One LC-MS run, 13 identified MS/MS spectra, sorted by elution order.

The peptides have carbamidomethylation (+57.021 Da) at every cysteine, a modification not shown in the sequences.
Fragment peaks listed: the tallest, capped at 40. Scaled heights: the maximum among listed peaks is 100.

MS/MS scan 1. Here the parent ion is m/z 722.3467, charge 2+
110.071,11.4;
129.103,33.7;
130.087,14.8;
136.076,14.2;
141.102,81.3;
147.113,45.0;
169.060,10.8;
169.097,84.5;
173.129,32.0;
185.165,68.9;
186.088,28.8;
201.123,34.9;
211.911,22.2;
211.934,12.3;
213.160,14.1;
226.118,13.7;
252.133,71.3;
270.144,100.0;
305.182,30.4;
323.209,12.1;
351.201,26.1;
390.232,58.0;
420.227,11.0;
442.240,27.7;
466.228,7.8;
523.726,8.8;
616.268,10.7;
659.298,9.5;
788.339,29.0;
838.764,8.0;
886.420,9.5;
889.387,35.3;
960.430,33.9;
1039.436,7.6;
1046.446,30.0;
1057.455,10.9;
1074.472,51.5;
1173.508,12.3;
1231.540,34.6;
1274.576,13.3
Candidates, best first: {"IVGQCDESLHGTK": 0.99}
Precursor mass error: -2.4 ppm; Bond coverage: 7 of 12
Ions assigned: 110.071 (immonium H), 129.103 (y1-H2O+), 130.087 (y1-NH3+), 147.113 (y1+), 185.165 (a2+), 213.160 (b2+), 305.182 (y3+), 442.240 (y4+), 523.726 (y9++), 616.268 (y11++), 886.420 (y8+), 889.387 (b8+), 1046.446 (y9+), 1231.540 (y11+)

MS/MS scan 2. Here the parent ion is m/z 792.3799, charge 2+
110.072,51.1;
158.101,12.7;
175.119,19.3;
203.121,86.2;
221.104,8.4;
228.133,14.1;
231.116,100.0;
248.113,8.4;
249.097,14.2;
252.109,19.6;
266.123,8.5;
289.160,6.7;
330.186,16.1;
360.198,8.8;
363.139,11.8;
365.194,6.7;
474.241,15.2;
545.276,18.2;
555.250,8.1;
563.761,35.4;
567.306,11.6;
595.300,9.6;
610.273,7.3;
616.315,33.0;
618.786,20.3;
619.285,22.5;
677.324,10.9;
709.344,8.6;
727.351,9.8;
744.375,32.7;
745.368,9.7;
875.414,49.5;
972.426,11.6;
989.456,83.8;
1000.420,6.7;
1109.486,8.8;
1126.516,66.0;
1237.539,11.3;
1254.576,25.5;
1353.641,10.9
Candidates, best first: {"MVVQHNMQAANANR": 0.99}
Precursor mass error: -0.3 ppm; Bond coverage: 12 of 13
Ions assigned: 110.072 (immonium H), 175.119 (y1+), 203.121 (a2+), 228.133 (VQ internal), 231.116 (b2+), 252.109 (HN internal), 266.123 (QH internal), 289.160 (y2+), 330.186 (b3+), 360.198 (y3+), 365.194 (VQH internal), 474.241 (y4+), 545.276 (y5+), 555.250 (y10-NH3++), 563.761 (y10++), 567.306 (a5+), 595.300 (b5+), 616.315 (y6+), 677.324 (y12++), 709.344 (b6+), 727.351 (y7-NH3+), 744.375 (y7+), 875.414 (y8+), 972.426 (y9-NH3+), 989.456 (y9+), 1109.486 (y10-NH3+), 1126.516 (y10+), 1237.539 (y11-NH3+), 1254.576 (y11+), 1353.641 (y12+)

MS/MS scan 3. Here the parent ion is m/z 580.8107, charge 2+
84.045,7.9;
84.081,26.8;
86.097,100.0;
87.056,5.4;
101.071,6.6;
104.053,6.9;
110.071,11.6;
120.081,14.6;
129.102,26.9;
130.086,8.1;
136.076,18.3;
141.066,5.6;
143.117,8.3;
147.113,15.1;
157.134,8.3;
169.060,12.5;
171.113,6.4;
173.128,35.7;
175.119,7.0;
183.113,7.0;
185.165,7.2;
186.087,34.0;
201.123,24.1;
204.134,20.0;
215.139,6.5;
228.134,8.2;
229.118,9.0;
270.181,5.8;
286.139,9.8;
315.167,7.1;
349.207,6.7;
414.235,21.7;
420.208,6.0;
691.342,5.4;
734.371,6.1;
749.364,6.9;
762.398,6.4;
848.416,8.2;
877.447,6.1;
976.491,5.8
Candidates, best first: {"IDGLDANITTK": 0.99}
Precursor mass error: -1.4 ppm; Bond coverage: 5 of 10
Ions assigned: 84.081 (immonium K-NH3), 86.097 (immonium L/I), 87.056 (immonium N), 129.102 (y1-H2O+), 130.086 (y1-NH3+), 147.113 (y1+), 201.123 (a2+), 229.118 (b2+), 286.139 (b3+), 349.207 (y3+), 762.398 (y7+)

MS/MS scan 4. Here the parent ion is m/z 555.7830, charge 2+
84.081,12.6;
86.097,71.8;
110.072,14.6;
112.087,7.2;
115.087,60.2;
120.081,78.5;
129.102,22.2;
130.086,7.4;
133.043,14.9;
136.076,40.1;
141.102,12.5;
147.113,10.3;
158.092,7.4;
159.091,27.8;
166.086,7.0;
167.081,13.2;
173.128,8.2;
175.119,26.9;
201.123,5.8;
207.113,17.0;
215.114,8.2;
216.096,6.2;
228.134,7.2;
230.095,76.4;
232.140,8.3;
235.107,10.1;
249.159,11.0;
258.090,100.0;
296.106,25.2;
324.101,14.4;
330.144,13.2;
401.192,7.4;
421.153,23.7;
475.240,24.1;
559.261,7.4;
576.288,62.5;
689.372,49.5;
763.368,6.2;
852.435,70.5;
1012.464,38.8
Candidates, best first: {"FSLNTWQSK": 0.90}
Precursor mass error: +0.8 ppm; Bond coverage: 3 of 8
Ions assigned: 84.081 (immonium K-NH3), 86.097 (immonium L/I), 120.081 (immonium F), 129.102 (y1-H2O+), 130.086 (y1-NH3+), 147.113 (y1+), 159.091 (immonium W), 207.113 (a2+), 235.107 (b2+), 763.368 (y6+)

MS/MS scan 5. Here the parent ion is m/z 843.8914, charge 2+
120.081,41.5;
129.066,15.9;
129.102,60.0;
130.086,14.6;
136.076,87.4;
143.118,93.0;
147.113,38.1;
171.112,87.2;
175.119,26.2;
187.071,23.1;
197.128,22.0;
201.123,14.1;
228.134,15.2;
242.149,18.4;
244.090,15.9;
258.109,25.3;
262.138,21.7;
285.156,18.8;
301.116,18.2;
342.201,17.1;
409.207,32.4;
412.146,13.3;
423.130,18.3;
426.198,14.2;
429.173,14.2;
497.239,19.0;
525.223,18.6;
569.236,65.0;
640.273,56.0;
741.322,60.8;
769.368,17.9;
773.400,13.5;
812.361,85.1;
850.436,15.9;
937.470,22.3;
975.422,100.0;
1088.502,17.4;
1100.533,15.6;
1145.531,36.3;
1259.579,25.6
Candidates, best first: {"AVAGENGLYATACFDK": 0.99}
Precursor mass error: -2.2 ppm; Bond coverage: 13 of 15
Ions assigned: 120.081 (immonium F), 129.066 (AG internal), 129.102 (y1-H2O+), 130.086 (y1-NH3+), 136.076 (immonium Y), 143.118 (a2+), 147.113 (y1+), 171.112 (b2+), 187.071 (GE internal), 228.134 (VAG internal), 242.149 (b3+), 244.090 (EN internal), 258.109 (AGE internal), 262.138 (y2+), 285.156 (NGL internal), 301.116 (GEN internal), 409.207 (y3+), 423.130 (CFD internal), 525.223 (b6-NH3+), 569.236 (y4+), 640.273 (y5+), 741.322 (y6+), 812.361 (y7+), 975.422 (y8+), 1088.502 (y9+), 1100.533 (b12-H2O+), 1145.531 (y10+), 1259.579 (y11+)

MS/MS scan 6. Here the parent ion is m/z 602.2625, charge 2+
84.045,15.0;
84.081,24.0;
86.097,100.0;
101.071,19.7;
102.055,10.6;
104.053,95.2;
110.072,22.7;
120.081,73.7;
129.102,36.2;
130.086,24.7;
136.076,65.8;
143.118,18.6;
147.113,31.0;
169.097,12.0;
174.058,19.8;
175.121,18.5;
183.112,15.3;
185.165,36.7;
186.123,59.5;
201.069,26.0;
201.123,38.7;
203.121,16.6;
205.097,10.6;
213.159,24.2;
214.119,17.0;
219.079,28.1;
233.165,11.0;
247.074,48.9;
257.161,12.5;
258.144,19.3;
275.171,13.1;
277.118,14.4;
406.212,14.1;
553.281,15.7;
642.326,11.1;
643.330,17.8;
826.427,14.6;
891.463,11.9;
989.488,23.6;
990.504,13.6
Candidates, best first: {"MDAGFEFMQK": 0.99}
Precursor mass error: +0.4 ppm; Bond coverage: 5 of 9
Ions assigned: 84.045 (immonium E-H2O), 84.081 (immonium K-NH3), 101.071 (immonium Q), 102.055 (immonium E), 104.053 (immonium M), 120.081 (immonium F), 129.102 (y1-H2O+), 130.086 (y1-NH3+), 147.113 (y1+), 219.079 (a2+), 247.074 (b2+), 257.161 (y2-H2O+), 258.144 (y2-NH3+), 275.171 (y2+), 406.212 (y3+), 553.281 (y4+)

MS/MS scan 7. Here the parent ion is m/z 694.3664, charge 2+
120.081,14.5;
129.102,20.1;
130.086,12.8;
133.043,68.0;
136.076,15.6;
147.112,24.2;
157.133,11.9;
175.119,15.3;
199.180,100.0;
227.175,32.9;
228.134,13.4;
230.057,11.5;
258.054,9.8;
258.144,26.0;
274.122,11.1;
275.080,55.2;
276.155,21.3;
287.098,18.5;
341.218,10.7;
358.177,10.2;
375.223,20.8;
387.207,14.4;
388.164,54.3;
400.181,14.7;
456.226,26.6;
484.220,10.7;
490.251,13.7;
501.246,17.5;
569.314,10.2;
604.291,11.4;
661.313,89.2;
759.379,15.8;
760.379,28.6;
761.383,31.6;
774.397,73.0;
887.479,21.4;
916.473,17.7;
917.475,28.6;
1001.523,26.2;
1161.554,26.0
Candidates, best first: {"LLCNLLGNDVEK": 0.99}
Precursor mass error: +0.4 ppm; Bond coverage: 10 of 11
Ions assigned: 129.102 (y1-H2O+), 130.086 (y1-NH3+), 133.043 (immonium C(cam)), 147.112 (y1+), 199.180 (a2+), 227.175 (b2+), 228.134 (NL internal), 258.144 (y2-H2O+), 274.122 (LC internal), 275.080 (CN internal), 276.155 (y2+), 287.098 (GND internal), 341.218 (NLL internal), 375.223 (y3+), 387.207 (b3+), 388.164 (LCN internal), 400.181 (LGND internal), 484.220 (b4-NH3+), 490.251 (y4+), 501.246 (b4+), 604.291 (y5+), 661.313 (y6+), 774.397 (y7+), 887.479 (y8+), 1001.523 (y9+), 1161.554 (y10+)

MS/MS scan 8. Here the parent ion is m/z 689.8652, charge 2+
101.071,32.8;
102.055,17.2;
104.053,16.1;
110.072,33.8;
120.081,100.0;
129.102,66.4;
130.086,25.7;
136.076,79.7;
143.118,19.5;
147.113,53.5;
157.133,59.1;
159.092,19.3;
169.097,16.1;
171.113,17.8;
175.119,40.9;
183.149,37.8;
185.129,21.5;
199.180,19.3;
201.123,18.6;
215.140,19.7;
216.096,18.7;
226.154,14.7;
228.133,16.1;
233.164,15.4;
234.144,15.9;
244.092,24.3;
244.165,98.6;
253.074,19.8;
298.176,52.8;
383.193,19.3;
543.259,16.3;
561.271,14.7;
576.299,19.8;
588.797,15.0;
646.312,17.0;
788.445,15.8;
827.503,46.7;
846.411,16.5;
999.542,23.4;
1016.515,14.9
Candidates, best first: {"AIQDYVLNDLSK": 0.90}
Precursor mass error: +1.3 ppm; Bond coverage: 5 of 11
Ions assigned: 101.071 (immonium Q), 129.102 (y1-H2O+), 130.086 (y1-NH3+), 136.076 (immonium Y), 147.113 (y1+), 157.133 (a2+), 185.129 (b2+), 234.144 (y2+), 576.299 (y5+), 588.797 (y10-H2O++), 788.445 (y7+)

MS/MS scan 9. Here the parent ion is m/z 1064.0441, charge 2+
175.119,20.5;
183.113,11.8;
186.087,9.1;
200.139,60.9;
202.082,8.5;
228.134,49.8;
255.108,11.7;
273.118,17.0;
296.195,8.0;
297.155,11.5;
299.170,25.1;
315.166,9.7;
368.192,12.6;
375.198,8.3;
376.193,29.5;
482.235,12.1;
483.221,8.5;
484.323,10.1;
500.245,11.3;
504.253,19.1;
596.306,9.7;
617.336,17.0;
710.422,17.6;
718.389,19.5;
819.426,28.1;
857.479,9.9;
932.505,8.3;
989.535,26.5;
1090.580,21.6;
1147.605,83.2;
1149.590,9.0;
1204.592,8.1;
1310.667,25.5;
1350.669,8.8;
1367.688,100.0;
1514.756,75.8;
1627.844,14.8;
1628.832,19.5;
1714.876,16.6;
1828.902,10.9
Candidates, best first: {"NIANSLFGYGTGLTTLQGSGR": 0.99}
Precursor mass error: -0.9 ppm; Bond coverage: 17 of 20
Ions assigned: 175.119 (y1+), 186.087 (AN internal), 200.139 (a2+), 202.082 (NS internal), 228.134 (b2+), 255.108 (ANS-H2O internal), 273.118 (ANS internal), 297.155 (NSL-H2O internal), 299.170 (b3+), 315.166 (NSL internal), 376.193 (y4+), 482.235 (b5-H2O+), 483.221 (b5-NH3+), 500.245 (b5+), 504.253 (y5+), 596.306 (b6-NH3+), 617.336 (y6+), 718.389 (y7+), 819.426 (y8+), 932.505 (y9+), 989.535 (y10+), 1090.580 (y11+), 1147.605 (y12+), 1310.667 (y13+), 1350.669 (y14-NH3+), 1367.688 (y14+), 1514.756 (y15+), 1627.844 (y16+), 1714.876 (y17+), 1828.902 (y18+)

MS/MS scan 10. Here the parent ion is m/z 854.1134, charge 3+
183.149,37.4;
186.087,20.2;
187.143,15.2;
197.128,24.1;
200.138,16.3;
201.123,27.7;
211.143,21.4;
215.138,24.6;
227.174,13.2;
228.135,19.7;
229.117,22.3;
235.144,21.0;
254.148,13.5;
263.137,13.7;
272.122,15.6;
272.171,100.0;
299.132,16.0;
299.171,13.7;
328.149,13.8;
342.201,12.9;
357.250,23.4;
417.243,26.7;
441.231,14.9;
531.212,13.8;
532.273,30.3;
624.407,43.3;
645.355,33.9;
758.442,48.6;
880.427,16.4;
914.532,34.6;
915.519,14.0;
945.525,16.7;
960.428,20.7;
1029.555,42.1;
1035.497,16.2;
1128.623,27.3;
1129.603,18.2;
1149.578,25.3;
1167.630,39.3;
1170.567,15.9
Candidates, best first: {"GASTLSSNNQPIYVVDGVILDNGVK": 0.90}
Precursor mass error: +0.1 ppm; Bond coverage: 9 of 24
Ions assigned: 272.122 (VDG internal), 299.132 (b4-H2O+), 342.201 (ILD internal), 417.243 (y4+), 532.273 (y5+), 645.355 (y6+), 758.442 (y7+), 914.532 (y9+), 960.428 (b10+), 1029.555 (y10+), 1128.623 (y11+), 1170.567 (b12+)

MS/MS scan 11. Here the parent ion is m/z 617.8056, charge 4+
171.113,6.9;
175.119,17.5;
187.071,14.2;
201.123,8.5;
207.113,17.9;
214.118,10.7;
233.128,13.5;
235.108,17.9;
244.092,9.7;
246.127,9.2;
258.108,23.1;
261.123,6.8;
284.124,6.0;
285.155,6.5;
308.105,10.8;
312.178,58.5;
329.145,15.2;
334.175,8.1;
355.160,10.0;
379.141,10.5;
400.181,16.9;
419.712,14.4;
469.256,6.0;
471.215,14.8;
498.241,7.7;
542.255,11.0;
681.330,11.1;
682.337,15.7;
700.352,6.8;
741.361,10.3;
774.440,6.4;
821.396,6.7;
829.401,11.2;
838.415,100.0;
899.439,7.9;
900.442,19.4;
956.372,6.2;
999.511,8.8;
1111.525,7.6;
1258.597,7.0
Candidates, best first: {"AADAAAAIGEGLQAFCIPGSVADHR": 0.99}
Precursor mass error: +0.8 ppm; Bond coverage: 12 of 24
Ions assigned: 171.113 (IG internal), 175.119 (y1+), 187.071 (AD internal), 214.118 (AAA internal), 244.092 (GEG internal), 258.108 (b3+), 285.155 (AAAA internal), 308.105 (FC internal), 312.178 (y2+), 329.145 (b4+), 379.141 (AFC internal), 400.181 (b5+), 419.712 (y8++), 471.215 (b6+), 498.241 (y4+), 542.255 (b7+), 741.361 (y7+), 821.396 (y8-NH3+), 838.415 (y8+), 1111.525 (y10+), 1258.597 (y11+)
Likely interfering peptide: AYVAFPDFFR, charge 2, m/z 616.81; its peaks: 235.108 (b2+), 334.175 (b3+), 469.256 (y3+), 681.330 (y5+), 899.439 (y7+)

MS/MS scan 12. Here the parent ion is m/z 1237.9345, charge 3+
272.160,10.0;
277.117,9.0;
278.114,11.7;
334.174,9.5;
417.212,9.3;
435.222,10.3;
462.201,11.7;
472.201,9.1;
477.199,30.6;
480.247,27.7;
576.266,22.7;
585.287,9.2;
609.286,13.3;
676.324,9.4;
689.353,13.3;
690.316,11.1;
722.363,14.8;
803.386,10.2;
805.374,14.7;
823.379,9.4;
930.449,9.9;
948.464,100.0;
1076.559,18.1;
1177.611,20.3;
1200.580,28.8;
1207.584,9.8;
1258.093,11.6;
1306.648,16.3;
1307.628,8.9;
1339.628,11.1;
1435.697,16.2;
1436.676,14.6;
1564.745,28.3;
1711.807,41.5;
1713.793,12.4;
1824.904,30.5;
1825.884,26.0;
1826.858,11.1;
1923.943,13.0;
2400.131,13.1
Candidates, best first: {"YGITGTTEIVYNPSYEVLFEEETKPELEGFEK": 0.99}
Precursor mass error: +1.3 ppm; Bond coverage: 16 of 31
Ions assigned: 272.160 (GIT internal), 277.117 (FE internal), 278.114 (YN internal), 334.174 (b3+), 417.212 (b4-H2O+), 435.222 (b4+), 477.199 (PSYE internal), 480.247 (y4+), 576.266 (PSYEV internal), 609.286 (y5+), 676.324 (b7-H2O+), 689.353 (PSYEVL internal), 722.363 (y6+), 805.374 (b8-H2O+), 823.379 (b8+), 930.449 (y8-H2O+), 948.464 (y8+), 1076.559 (y9+), 1177.611 (y10+), 1200.580 (y20++), 1306.648 (y11+), 1435.697 (y12+), 1436.676 (y24-NH3++), 1564.745 (y13+), 1711.807 (y14+), 1824.904 (y15+), 1923.943 (y16+), 2400.131 (y20+)

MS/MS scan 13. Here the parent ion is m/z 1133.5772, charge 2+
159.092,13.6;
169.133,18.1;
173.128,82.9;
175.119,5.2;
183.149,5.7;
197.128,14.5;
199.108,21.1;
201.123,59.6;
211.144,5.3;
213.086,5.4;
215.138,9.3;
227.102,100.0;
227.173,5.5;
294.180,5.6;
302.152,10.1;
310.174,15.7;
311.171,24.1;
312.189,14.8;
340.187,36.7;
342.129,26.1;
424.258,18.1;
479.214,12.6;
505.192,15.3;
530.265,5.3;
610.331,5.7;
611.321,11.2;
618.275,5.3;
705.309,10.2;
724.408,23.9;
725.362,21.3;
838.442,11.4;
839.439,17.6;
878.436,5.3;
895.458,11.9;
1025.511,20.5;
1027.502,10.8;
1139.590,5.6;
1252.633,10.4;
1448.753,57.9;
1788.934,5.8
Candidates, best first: {"TVYDPEIPVNIWDLGMIYK": 0.99}
Precursor mass error: +0.3 ppm; Bond coverage: 10 of 18
Ions assigned: 159.092 (immonium W), 169.133 (PV-CO internal), 173.128 (a2+), 183.149 (IP-CO internal), 197.128 (PV internal), 199.108 (PE-CO internal), 201.123 (b2+), 211.144 (IP internal), 213.086 (DP internal), 227.102 (PE internal), 302.152 (LGM internal), 310.174 (y2+), 311.171 (PVN internal), 340.187 (PEI internal), 342.129 (DPE internal), 479.214 (b4+), 505.192 (YDPE internal), 610.331 (PVNIW internal), 611.321 (y5+), 705.309 (b6+), 724.408 (y6+), 725.362 (PVNIWD internal), 839.439 (y7+), 1025.511 (y8+), 1252.633 (y10+), 1448.753 (y12+)

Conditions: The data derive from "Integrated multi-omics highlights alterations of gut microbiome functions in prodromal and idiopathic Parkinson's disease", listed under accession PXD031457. Multi-omics study (metagenomics, metatranscriptomics, metabolomics and metaproteomics) of fecal microbiomes from people with Parkinson's disease, people with idiopathic REM sleep behaviour disorder (a prodrome of Parkinson's disease) and healthy controls. These runs are label-free metaproteomics of stool samples, aimed at functional differences of the gut microbiome between the groups. Sample conditions: organism: human gut metagenome; material: feces. Proteolysis: trypsin. Acquisition instrument: Q Exactive HF.